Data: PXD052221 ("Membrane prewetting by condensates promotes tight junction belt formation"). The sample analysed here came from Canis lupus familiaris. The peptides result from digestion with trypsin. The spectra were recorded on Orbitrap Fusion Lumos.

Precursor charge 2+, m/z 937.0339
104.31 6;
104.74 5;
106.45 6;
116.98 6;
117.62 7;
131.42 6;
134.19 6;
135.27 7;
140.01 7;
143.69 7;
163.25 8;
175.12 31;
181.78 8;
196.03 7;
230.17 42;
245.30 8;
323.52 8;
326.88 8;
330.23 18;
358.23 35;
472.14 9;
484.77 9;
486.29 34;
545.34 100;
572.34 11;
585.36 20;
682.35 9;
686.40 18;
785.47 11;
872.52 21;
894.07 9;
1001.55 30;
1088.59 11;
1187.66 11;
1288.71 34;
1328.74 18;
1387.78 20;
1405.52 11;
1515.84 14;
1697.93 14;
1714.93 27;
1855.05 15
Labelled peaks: y5 545.34, cleaved tag 230.17, b1 358.23, y12 1288.71, b2 486.29, y1 175.12, b7 1001.55, y8 872.52, y13 1387.78, b3 585.36, b4 686.40, b10 1328.74, a1 330.23, y14 1515.84, y10 1088.59, b5 785.47, y11 1187.66
Top hit: [TMT6plex]-QQVTVSELVDSGILR [near certain]
Theoretical neutral mass: 1872.0519 Da
Error: +0.7 ppm
Share of listed intensity explained: 68%
Cleavages seen: 8 of 14
Observed mass: 1872.053 Da
Order taken from the database: S6-E7, L8-D10, S11-L14